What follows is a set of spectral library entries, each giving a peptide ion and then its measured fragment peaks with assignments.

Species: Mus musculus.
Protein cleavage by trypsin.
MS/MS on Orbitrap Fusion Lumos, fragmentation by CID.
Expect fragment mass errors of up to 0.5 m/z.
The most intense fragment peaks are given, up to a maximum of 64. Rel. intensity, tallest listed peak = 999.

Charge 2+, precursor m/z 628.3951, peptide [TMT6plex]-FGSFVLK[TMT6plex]
230.17 636
349.26 214 a1
376.31 751 y1
377.29 368
428.64 51
434.30 243 b2
473.26 107
489.34 754 y2
491.08 44
493.28 105 a3
499.86 74
503.28 59 b3-H2O
520.48 41
521.26 302 b3
526.24 52
527.46 51
549.52 58
550.46 41
555.38 53
584.37 57
588.40 427 y3
589.64 43
592.72 114
597.71 46
600.32 56
602.34 66
603.53 83
604.36 106
605.21 42
606.35 111
610.53 329
613.03 85
617.36 151
618.57 43
619.35 566 prec-H2O^2
620.19 43
640.24 154
650.21 58
668.26 437 b4
669.32 43 b4+i
701.42 42
705.47 44
735.43 417 y4
739.35 133
763.17 150
767.41 646 b5
768.38 103 b5+i
791.21 85
822.40 308 y5
879.48 999 y6
880.50 619
881.58 47
888.30 40
898.33 137
905.22 319
1026.55 460
1027.54 41
1080.44 43
1083.57 55
1097.62 680
1098.64 972
1099.63 380
1100.63 582
1101.75 568
Match confidence: 99%

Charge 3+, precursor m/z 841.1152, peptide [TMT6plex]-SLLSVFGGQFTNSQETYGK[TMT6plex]
376.31 194 y1
433.30 525 y2
434.32 122 y2+i
473.34 94
543.31 138 b3
596.30 279 y3
597.36 118 y3+i
633.38 210 b10^2
634.05 98
674.89 89 b11-H2O^2
683.73 87 b11^2
684.35 83
693.79 96
697.35 316 y4
698.30 101 y4+i
702.51 101 y10^2
729.41 292 b5
730.43 128 b5+i
775.46 98 b13-H2O^2
784.60 401 b13^2
787.48 81
808.21 94
813.65 426
814.91 112
816.92 111
820.55 152
823.62 239 y13^2
825.13 89
826.63 337 y5
829.52 999
830.98 111
832.14 125
854.89 162
876.36 193 b6
877.45 147
878.46 175
888.31 108
897.25 120 y14^2
904.18 149
904.93 74
910.25 90
913.30 501 b15^2
914.37 91
933.43 127 b7
946.27 154
954.65 497 y6 or b16-H2O^2
959.70 308
963.98 266
990.37 120 b8 or y16^2
994.69 103
1001.89 83
1028.20 68
1036.46 800
1041.42 85 y7
1045.51 145
1064.92 102
1074.06 128
1117.62 67
1118.53 151 b9
1119.64 158
1224.80 90
1265.71 82 b10
1266.78 116
1366.77 93 b11
Match confidence: 99%